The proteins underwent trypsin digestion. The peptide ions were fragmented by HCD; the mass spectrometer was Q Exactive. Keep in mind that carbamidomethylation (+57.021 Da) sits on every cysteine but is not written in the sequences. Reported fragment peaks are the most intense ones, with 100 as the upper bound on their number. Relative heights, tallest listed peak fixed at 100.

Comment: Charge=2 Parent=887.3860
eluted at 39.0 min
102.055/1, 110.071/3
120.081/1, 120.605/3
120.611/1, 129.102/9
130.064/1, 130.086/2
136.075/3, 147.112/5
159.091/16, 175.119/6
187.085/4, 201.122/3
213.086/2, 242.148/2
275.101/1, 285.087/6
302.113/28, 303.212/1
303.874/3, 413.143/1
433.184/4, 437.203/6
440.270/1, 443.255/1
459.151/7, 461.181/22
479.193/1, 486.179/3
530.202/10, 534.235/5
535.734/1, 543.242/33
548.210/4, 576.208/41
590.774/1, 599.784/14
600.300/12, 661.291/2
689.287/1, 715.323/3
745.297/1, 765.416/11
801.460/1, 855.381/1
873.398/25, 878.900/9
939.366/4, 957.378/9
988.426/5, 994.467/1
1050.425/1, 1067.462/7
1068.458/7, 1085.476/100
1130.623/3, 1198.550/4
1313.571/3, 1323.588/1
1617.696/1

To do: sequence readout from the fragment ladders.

With m/z 887.3860 and charge 2+, the precursor has a neutral mass of 1772.757 Da.

y-ion ladder, read starting at the C-terminus, from H2O plus a proton (19.018):
y1 147.112: +128.094 = K
y2 303.212: +156.100 = R
y3 440.270: +137.058 = H
y4 600.300: +160.030 = C(+57.02)
y5 715.323: +115.023 = D
y7 873.398: +158.075 = a gap that may be A + S, or G + T (this step gives no order)
y8 988.426: +115.028 = D
y9 1085.476: +97.050 = P
y10 1198.550: +113.074 = L/I
y11 1313.571: +115.021 = D
Taking the last y ion from MH+ leaves 460.19 = a gap (residues unknown)

From the N-terminus, the b series, with one proton (1.007) as its origin:
b 275.101: +274.094 = a gap (residues unknown)
b 461.181: +186.080 = W
b 576.208: +115.027 = D
b 689.287: +113.079 = L/I

These steps get as far as <274.094>WDLPD<158.075>DCHRK, leaving the gaps open. Mass does not tell L from I, so L stands for either.

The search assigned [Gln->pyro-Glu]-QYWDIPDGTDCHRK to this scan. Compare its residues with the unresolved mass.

274.094: [Gln->pyro-Glu]-QY, 274.095 by calculation
158.075: GT, 158.069 by calculation
Calculated mass 1772.758 Da; observed 1772.757 Da.

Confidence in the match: 99%
Peak identities: 110.071 immonium H, 129.102 y1-H2O, 130.086 y1-NH3, 136.075 immonium Y, 147.112 y1, 159.091 immonium W, 213.086 internal-PD, 275.101 b2, 302.113 internal-WD, 303.212 y2, 433.184 a3, 437.203 y7++, 440.270 y3, 461.181 b3, 486.179 internal-PDGTD, 534.235 y9-H2O++, 543.242 y9++, 548.210 a4, 576.208 b4, 590.774 y10-H2O++, 599.784 y10++, 600.300 y4, 661.291 a5, 689.287 b5, 715.323 y5, 855.381 y7-H2O, 873.398 y7, 988.426 y8, 1067.462 y9-H2O, 1068.458 y9-NH3, 1085.476 y9, 1198.550 y10, 1313.571 y11